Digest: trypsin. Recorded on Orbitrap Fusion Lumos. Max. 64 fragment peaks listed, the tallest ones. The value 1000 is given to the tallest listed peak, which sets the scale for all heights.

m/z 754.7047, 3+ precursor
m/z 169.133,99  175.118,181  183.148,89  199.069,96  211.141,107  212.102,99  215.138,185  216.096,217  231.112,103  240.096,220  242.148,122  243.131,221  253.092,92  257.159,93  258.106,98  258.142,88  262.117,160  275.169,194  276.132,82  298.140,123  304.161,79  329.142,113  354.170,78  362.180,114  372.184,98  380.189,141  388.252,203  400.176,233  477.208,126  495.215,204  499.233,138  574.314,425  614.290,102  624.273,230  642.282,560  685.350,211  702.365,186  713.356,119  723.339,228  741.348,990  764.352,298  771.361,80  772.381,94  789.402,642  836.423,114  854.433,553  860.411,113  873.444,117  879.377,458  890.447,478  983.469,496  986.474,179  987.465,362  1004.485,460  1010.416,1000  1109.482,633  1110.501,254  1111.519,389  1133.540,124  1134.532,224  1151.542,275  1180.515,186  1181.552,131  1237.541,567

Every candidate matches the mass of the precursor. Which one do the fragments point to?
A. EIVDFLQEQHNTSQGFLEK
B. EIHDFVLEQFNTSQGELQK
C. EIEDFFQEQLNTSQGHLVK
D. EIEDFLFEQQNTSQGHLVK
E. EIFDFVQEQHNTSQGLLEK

B, EIHDFVLEQFNTSQGELQK.

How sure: secure, 99%
Identified fragments:
215.14 → a2
216.10 → int(NT)
240.10 → int(EQ-H2O)
242.15 → int(LQ)
243.13 → b2
253.09 → int(HD)
257.16 → y2-H2O
258.11 → int(EQ)
258.14 → y2-NH3
262.12 → int(FN)
275.17 → y2
276.13 → int(QF)
362.18 → b3-H2O
380.19 → b3
388.25 → y3
477.21 → b4-H2O
495.22 → b4
574.31 → y5
614.29 → a5
624.27 → b5-H2O
642.28 → b5
685.35 → y6-NH3
702.37 → y6
713.36 → a6
723.34 → b6-H2O
741.35 → b6
772.38 → y7-NH3
789.40 → y7
836.42 → b7-H2O
854.43 → b7
890.45 → y8
983.47 → b8
986.47 → y9-H2O
987.47 → y9-NH3
1004.49 → y9
1133.54 → y10-H2O
1134.53 → y10-NH3